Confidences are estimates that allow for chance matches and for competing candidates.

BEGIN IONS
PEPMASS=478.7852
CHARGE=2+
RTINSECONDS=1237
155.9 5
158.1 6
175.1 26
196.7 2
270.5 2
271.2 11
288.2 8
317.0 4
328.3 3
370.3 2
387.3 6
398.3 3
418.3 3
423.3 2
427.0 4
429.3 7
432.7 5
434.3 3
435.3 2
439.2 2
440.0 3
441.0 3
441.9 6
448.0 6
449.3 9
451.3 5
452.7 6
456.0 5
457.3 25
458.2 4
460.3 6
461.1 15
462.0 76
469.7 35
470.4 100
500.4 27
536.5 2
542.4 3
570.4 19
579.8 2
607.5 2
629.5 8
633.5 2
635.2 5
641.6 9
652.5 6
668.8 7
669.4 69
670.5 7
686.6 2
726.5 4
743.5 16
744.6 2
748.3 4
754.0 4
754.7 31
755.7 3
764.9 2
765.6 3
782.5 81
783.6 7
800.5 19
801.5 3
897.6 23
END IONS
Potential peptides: {"[Carbamidomethyl]-RNELVIR": "70%"}
Neutral mass: 955.556 Da
Assignments:
175.1  y1+
271.2  y2-NH3+
288.2  y2+
328.3  b2+
370.3  y3-NH3+
387.3  y3+
429.3  a3+
439.2  b3-H2O+
457.3  b3+
458.2  b3+ isotope
469.7  p-H2O++
500.4  y4+
542.4  a4+
570.4  b4+
629.5  y5+
652.5  b5-NH3+
669.4  b5+
670.5  b5+ isotope
726.5  y6-NH3+
743.5  y6+
744.6  y6+ isotope
765.6  b6-NH3+
782.5  b6+
783.6  b6+ isotope

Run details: Sample origin: Homo sapiens. Conditions of this sample: genotype: G6PD site-specific acetyl-lysine K89; extract: in-gel trypsin digest of G6PD band. Cleavage enzyme: trypsin. Mass spectrometer LTQ Orbitrap, fragmentation CID. Fragments were measured at unit resolution, so match them within 0.5 m/z.